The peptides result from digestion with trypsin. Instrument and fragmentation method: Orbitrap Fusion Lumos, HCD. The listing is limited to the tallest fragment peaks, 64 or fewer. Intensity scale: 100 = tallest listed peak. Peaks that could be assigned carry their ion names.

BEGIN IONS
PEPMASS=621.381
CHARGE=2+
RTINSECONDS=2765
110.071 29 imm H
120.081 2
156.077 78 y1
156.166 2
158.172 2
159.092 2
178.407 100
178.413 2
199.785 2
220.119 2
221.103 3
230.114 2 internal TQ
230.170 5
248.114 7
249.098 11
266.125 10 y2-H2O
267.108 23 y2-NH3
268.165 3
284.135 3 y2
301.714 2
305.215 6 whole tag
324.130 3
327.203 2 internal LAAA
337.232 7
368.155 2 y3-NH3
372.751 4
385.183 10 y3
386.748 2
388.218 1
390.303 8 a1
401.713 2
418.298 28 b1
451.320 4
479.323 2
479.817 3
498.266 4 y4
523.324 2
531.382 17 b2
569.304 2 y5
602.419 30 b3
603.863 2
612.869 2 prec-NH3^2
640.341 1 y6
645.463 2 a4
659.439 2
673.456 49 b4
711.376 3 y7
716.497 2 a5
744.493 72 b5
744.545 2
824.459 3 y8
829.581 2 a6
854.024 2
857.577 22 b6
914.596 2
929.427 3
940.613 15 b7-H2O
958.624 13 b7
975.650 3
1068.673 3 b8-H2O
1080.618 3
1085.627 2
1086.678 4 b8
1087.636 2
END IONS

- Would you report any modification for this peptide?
  Yes. The peptide carries the following: a TMTpro tag on the N-terminus.

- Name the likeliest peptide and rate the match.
  1. [+304.2071]-ILAAALTQH	0.99